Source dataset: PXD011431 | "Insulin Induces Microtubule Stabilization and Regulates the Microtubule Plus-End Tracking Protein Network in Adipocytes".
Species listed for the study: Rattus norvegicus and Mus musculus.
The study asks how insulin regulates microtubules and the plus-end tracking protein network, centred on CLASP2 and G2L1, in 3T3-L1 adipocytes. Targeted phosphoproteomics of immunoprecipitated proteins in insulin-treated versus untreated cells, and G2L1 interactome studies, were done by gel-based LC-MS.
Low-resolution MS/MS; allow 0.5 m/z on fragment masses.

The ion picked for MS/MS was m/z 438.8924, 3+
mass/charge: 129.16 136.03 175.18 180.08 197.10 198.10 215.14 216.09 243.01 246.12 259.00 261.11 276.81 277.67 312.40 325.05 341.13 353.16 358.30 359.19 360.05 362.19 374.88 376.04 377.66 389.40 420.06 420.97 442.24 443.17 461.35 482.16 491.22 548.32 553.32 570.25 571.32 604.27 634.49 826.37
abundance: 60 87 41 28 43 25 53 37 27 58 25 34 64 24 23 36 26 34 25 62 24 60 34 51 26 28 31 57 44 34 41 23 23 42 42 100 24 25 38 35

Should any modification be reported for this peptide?
Yes. Modification entry: oxidation on M2.

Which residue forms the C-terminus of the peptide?
Lysine, written K.

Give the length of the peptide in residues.
A total of 11 residues.

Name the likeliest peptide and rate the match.
- IM(ox)EVDYSVSKK, probability 99%

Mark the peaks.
{"362.19": "y3", "461.35": "y4", "548.32": "y5", "826.37": "y7", "261.11": "b2", "604.27": "b5", "243.01": "b2-18", "136.03": "immonium Y"}

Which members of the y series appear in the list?
y3, y4, y5 and y7.